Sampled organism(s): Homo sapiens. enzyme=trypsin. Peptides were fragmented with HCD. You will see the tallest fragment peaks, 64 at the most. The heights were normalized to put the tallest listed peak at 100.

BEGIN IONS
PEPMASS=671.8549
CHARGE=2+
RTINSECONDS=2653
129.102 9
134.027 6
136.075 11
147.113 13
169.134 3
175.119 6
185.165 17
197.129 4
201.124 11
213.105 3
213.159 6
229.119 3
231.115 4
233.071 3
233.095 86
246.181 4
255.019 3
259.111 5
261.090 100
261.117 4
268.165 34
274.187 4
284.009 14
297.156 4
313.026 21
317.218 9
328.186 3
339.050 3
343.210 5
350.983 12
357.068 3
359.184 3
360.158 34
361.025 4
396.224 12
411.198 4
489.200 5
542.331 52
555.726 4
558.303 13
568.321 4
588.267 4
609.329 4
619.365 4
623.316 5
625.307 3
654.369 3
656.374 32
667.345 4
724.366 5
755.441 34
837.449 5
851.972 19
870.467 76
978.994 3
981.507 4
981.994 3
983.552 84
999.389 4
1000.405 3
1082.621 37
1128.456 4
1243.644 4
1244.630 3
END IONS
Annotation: 147.113 = y1+; 246.181 = y2+; 317.218 = y3+; 542.331 = y5+; 656.374 = y6+; 755.441 = y7+; 870.467 = y8+; 983.552 = y9+; 1082.621 = y10+; 129.102 = y1-H2O+; 297.156 = int. PQA; 328.186 = int. VLD; 396.224 = int. PQAV; 411.198 = int. NPQA
Sequence: VC(+57.02)VLDVNPQAVK with an M+1 precursor
Match confidence: 90%
From protein: MAGUK p55 subfamily member 2 (MPP2, Q14168)
Location: 467-478
Protein's organism: Homo sapiens
Neutral mass: 1341.695 Da (M+1 peak)
Order taken from the database: V1-C2, P8-Q9